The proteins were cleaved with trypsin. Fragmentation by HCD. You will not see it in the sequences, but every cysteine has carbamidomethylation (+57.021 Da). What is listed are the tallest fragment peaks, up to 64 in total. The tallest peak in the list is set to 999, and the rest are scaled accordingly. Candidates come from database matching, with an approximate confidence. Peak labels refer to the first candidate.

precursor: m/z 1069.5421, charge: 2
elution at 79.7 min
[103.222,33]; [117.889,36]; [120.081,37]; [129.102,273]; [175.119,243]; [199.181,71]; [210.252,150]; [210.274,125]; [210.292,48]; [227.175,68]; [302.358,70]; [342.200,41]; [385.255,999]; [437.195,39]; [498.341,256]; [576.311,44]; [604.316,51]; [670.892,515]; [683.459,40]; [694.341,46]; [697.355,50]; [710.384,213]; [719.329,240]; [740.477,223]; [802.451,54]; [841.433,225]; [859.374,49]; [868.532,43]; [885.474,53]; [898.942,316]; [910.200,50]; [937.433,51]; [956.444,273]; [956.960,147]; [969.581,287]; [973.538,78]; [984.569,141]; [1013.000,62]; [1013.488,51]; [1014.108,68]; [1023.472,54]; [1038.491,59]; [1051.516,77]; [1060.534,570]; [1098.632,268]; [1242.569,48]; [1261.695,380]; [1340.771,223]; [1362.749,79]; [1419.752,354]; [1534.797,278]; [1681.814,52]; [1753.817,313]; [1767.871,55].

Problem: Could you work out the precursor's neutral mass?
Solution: It is 2137.070 Da, since (m/z − 1.00728) × 2 gives that value.

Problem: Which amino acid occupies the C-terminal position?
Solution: Arginine, i.e. R.

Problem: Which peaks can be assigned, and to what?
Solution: [(175.12, "y1 +R"), (385.26, "y3 +PI"), (498.34, "y4 +I"), (683.46, "y6 +GK"), (740.48, "y7 +G"), (868.53, "y8 +Q"), (969.58, "y9 +T"), (1098.63, "y10 +E"), (1261.70, "y11 +Y"), (1362.75, "y12 +T"), (1419.75, "y13 +G"), (710.38, "y13^2"), (1534.80, "y14 +D"), (841.43, "y15^2 +F"), (898.94, "y16^2 +D"), (956.44, "y17^2 +D"), (1013.00, "y18^2 +L"), (227.18, "b2 +LL"), (342.20, "b3 +D"), (719.33, "b6 +DFD"), (1753.82, "b16"), (859.37, "b8-18"), (199.18, "a2"), (1060.53, "p-18^2"), (120.08, "Imm-F")]

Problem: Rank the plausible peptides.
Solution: LLDDFDGTYETQGGKIPIR
Confidence: 0.99
Next best: none in contention

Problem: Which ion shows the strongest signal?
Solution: The signal at m/z 385.255 is annotated y3: the last 3 residues (PIR), charge 1+.

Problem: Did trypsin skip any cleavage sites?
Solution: Uncut after K15; total 1.